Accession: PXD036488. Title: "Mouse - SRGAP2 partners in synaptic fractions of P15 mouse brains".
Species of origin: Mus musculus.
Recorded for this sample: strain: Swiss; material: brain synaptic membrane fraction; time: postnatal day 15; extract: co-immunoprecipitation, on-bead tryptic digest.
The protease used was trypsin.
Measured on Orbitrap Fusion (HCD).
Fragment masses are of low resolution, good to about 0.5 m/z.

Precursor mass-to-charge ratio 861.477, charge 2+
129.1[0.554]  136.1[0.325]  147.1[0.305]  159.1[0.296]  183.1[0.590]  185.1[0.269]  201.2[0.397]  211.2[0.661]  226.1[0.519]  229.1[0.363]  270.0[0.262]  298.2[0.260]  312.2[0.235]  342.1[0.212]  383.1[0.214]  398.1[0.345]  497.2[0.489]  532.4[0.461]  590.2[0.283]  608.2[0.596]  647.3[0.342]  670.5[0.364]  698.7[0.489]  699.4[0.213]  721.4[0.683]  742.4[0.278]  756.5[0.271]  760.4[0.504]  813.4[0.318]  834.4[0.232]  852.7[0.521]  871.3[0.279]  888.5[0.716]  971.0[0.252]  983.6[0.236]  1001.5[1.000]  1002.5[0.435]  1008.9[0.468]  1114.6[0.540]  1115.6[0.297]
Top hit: (-17.03)-QVDGPQLLQLDGSKLK
Confidence in the match: 0.99
Molecular formula: C76H128N20O25; Share of listed intensity explained: 67%; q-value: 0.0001; Taxon: Mus musculus
Assigned peaks: 147.1: y1, 532.4: y5, 647.3: y6, 760.4: y7, 888.5: y8, 1001.5: y9, 1114.6: y10, 670.5: y12^2, 698.7: y13^2, 756.5: y14^2, 211.2: b2, 383.1: b4, 608.2: b6, 721.4: b7, 834.4: b8, 129.1: y1-18, 742.4: y7-18, 983.6: y9-18, 590.2: b6-18, 183.1: a2, 298.2: a3, 852.7: parent-18^2, 1002.5: y9 M+1, 1115.6: y10 M+1